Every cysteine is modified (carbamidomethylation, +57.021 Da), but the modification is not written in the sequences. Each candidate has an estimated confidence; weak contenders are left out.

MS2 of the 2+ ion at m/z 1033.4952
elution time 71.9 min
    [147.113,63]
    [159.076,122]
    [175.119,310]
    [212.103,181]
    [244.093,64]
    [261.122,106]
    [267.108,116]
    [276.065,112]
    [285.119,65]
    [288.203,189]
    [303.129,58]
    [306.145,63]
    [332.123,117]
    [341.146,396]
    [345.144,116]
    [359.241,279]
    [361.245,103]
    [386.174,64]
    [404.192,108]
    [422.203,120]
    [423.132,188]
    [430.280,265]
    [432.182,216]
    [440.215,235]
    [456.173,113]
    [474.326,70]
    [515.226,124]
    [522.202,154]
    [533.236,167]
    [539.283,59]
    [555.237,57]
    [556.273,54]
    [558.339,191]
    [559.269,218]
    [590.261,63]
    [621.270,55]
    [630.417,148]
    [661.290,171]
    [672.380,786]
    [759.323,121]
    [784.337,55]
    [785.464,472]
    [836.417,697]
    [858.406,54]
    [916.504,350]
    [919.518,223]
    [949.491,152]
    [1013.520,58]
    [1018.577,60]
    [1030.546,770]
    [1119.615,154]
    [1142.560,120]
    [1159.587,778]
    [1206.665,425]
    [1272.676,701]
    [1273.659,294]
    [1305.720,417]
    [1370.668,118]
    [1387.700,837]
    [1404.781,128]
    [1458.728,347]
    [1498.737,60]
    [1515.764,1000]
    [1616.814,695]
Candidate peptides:
- GTSGFTGADLENMINQAALR, 90%
Molecular formula: C86H140N26O31S
Error: -6.8 ppm
Share of listed intensity explained: 61%
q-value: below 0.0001
Protein match: ATP-dependent zinc metalloprotease YME1L (YME1L, F3YDF1)
Location: 501-520
Protein's organism: Drosophila melanogaster
Neutral mass: 2064.976 Da
Peak annotations: 1515.764 is y(14), 1387.700 is y(12), 672.380 is y(6), 1159.587 is y(10), 1030.546 is y(9), 1272.676 is y(11), 1616.814 is y(15), 785.464 is y(7), 916.504 is y(8), 1458.728 is y(13), 175.119 is y(1), 359.241 is y(3), 430.280 is y(4), 432.182 is b(5)-H2O, 558.339 is y(5), 288.203 is y(2), 661.290 is b(8)-H2O, 533.236 is b(6)-H2O, 159.076 is b(2), 1142.560 is y(10)-NH3, 1370.668 is y(12)-NH3, 285.119 is b(4)-H2O, 244.093 is internal EN, 306.145 is internal GFT, 590.261 is b(7)-H2O, 1498.737 is y(14)-NH3, 1013.520 is y(9)-NH3, 303.129 is b(4)

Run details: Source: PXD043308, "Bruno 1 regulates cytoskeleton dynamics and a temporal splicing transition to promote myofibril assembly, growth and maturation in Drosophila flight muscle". Sampled organism(s): Drosophila melanogaster. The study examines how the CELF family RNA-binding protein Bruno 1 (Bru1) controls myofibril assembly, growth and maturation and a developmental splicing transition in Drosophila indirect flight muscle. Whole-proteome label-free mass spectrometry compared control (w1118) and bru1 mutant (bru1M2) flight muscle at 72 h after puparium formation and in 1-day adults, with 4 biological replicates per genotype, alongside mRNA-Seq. Sample conditions: material: flight muscle. The peptides result from digestion with trypsin. Spectra from Q Exactive HF, fragmentation method HCD.